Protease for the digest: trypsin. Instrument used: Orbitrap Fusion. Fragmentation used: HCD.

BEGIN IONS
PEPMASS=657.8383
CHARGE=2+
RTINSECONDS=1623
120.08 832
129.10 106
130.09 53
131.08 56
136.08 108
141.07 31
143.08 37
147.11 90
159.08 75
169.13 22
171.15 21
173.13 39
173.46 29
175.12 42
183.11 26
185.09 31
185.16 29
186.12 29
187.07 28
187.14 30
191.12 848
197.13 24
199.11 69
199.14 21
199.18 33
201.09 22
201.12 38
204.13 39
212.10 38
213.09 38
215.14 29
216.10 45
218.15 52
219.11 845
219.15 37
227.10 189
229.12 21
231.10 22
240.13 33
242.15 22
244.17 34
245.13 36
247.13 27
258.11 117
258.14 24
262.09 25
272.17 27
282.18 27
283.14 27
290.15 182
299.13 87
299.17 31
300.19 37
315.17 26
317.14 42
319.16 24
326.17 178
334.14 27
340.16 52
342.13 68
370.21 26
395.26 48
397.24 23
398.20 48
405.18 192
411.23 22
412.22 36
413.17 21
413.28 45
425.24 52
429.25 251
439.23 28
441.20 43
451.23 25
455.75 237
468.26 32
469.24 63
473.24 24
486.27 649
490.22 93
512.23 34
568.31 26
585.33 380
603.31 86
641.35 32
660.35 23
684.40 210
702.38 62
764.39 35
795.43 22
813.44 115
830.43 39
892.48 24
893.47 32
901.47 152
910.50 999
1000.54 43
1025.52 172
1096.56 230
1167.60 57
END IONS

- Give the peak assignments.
  147.11 y1; 218.15 y2; 429.25 y4; 486.27 y5; 585.33 y6; 684.40 y7; 813.44 y8; 910.50 y9; 455.75 y9^2+; 1025.52 y10; 1096.56 y11; 1167.60 y12; 219.11 b2; 290.15 b3; 405.18 b4; 129.10 y1-18; 130.09 y1-17; 201.12 y2-17; 315.17 y3-17; 411.23 y4-18; 412.22 y4-17; 469.24 y5-17; 568.31 y6-17; 795.43 y8-18; 892.48 y9-18; 893.47 y9-17; 191.12 a2; 143.08 AA internal; 159.08 AD-28 internal; 171.15 VV-28 internal; 185.09 DP-28 internal; 187.07 AD internal; 199.11 PE-28 internal; 199.14 VV internal; 212.10 PN internal; 213.09 DP internal; 227.10 PE internal; 229.12 EV internal; 258.11 AAD internal; 283.14 PNA internal; 326.17 PEV internal; 340.16 GPNA internal; 342.13 DPE internal; 413.17 ADPE internal; 425.24 PEVV internal; 441.20 DPEV internal; 120.08 immonium F

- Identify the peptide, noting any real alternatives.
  {"FAADPEVVGPNAK": "99%"}

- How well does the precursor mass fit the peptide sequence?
  Calculated m/z: 657.8381; error: +0.4 ppm.

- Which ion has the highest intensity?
  m/z 910.50, ion y9, the last 9 residues (PEVVGPNAK), charge 1+.

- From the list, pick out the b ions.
  b2, b3 and b4.

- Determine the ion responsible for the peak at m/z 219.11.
  The ion b2 gives the peak at m/z 219.11; it corresponds to the first 2 residues (FA), charge 1+.